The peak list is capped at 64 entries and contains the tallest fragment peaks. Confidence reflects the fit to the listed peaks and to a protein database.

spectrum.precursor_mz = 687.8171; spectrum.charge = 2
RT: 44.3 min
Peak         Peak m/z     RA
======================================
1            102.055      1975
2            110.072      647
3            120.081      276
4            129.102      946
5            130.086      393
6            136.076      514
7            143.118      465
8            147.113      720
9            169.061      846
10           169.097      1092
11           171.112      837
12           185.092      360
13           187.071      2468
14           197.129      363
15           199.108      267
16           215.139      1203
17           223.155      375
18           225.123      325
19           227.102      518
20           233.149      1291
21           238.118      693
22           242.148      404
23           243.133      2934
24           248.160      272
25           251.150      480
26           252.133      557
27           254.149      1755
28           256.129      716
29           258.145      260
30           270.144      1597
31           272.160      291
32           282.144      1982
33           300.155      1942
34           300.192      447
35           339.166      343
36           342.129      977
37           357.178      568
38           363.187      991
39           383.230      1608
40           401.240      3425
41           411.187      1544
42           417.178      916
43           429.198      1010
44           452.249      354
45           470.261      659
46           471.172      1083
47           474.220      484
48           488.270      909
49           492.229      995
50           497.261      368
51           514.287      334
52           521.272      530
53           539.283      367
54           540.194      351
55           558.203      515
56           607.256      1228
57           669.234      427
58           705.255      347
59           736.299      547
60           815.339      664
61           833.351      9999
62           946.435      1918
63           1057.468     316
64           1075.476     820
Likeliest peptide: EGLELPEDESEK [confident, 99%]
Precursor mass error: -0.1 ppm
Matched intensity: 65%
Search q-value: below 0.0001
Protein match: Heat shock protein 83 (Hsp83, P02828)
Protein positions: 532-543
Measured neutral mass: 1373.620 Da
Peak assignments:
147.113,y(1)
363.187,y(3)
492.229,y(4)
607.256,y(5)
736.299,y(6)
833.351,y(7)
417.178,y(7)++
946.435,y(8)
1075.476,y(9)
187.071,b(2)
300.155,b(3)
429.198,b(4)
129.102,y(1)-H2O
130.086,y(1)-NH3
258.145,y(2)-H2O
474.220,y(4)-H2O
815.339,y(7)-H2O
1057.468,y(9)-H2O
169.061,b(2)-H2O
282.144,b(3)-H2O
411.187,b(4)-H2O
102.055,a(1)
272.160,a(3)
143.118,int GL-CO
171.112,int GL
199.108,int PE-CO
215.139,int LE-CO
225.123,int LE-H2O
227.102,int PE
243.133,int LE
342.129,int PED
471.172,int PEDE
558.203,int PEDES

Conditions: Source organism: Drosophila melanogaster. The digesting enzyme was trypsin. Fragment spectra were generated by HCD and measured on Q Exactive.